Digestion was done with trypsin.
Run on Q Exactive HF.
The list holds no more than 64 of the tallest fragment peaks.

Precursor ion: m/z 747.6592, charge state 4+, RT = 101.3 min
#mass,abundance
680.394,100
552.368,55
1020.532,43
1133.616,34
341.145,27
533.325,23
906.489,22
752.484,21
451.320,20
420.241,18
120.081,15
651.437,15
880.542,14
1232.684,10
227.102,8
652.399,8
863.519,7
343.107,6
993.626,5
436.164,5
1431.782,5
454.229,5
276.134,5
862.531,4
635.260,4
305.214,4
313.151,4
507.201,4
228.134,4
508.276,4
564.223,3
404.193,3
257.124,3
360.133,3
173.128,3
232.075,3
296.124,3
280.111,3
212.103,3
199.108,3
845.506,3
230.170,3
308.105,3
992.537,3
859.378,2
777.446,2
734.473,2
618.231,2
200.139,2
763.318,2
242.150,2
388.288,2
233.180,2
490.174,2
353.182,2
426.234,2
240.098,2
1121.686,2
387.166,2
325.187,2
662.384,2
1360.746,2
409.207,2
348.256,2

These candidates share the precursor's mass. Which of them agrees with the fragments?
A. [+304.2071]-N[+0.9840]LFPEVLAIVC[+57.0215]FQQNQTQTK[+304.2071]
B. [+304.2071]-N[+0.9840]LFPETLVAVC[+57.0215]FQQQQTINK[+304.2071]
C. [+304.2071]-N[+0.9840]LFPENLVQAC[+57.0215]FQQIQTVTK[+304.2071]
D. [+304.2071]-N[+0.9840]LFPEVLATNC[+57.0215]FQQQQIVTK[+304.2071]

Best fit: C

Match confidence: confident
Peak assignments:
- b3, 680.394
- y2, 552.368
- b6, 1020.532
- b7, 1133.616
- int. PEN, 341.145
- b2, 533.325
- b5, 906.489
- y4, 752.484
- y1, 451.320
- b1, 420.241
- imm. F, 120.081
- y3, 651.437
- y5, 880.542
- b8, 1232.684
- int. PE, 227.102
- a3, 652.399
- y5-NH3, 863.519
- y6, 993.626
- int. C[+57.0215]FQ, 436.164
- b10, 1431.782
- int. PENL, 454.229
- int. FQ, 276.134
- y5-H2O, 862.531
- cleaved tag, 305.214
- int. QAC[+57.0215]F, 507.201
- int. NL, 228.134
- int. C[+57.0215]FQQ, 564.223
- int. FQQ, 404.193
- int. QQ, 257.124
- int. QAC[+57.0215], 360.133
- int. AC[+57.0215], 232.075
- int. C[+57.0215]F-CO, 280.111
- int. PE-CO, 199.108
- int. C[+57.0215]F, 308.105
- a6, 992.537
- b4, 777.446
- y4-H2O, 734.473
- int. NL-CO, 200.139
- int. QI, 242.150
- y7, 1121.686
- b3-H2O, 662.384
- b9, 1360.746